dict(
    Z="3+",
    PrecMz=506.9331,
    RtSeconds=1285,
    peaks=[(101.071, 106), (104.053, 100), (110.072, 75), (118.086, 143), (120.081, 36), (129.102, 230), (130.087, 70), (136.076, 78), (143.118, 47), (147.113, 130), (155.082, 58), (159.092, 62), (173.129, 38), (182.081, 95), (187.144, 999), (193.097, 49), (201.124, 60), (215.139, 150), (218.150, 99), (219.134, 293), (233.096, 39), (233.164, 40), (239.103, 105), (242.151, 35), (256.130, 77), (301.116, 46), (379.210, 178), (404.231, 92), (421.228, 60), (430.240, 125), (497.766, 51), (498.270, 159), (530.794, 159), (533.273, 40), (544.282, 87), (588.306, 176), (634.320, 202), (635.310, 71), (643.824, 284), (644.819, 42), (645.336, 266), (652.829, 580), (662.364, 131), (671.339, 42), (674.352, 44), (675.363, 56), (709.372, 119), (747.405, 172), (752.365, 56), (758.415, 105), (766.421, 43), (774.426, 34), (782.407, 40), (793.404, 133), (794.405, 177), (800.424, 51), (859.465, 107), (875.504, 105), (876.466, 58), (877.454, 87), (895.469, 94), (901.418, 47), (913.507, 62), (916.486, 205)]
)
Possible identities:
1) TIEDGQKITEWAK: 99%
Elemental formula: C67H107N17O23; Monoisotopic mass: 1517.7726 Da; Explained intensity: 50%; Bond coverage: 11 of 12; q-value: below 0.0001; Source protein: NAD(P)H: rubredoxin oxidoreductase (NPOR) (MMP1259, Q6LXT8)
Fragment matches: imm Q (101.071), y1-H2O (129.102), y1-NH3 (130.087), y1 (147.113), imm W (159.092), a2 (187.144), y2-NH3 (201.124), b2 (215.139), y2 (218.150), int DGQ (301.116), y3 (404.231), y9^2 (530.794), y4 (533.273), y10^2 (588.306), y5 (634.320), y11-H2O^2 (643.824), y11^2 (652.829), y12^2 (709.372), y6 (747.405), y7 (875.504)

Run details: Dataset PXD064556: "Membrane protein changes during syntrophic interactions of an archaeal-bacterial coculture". The study's record names Nitratidesulfovibrio vulgaris str. Hildenborough and Methanococcus maripaludis S2. Sample conditions: treatment: monoculture; material: whole cells; medium: CCMA medium, anaerobic, 37 °C; time: stationary phase. Peptides were generated by digestion with trypsin. Fragmentation was carried out by HCD, with Orbitrap Exploris 480 as the instrument.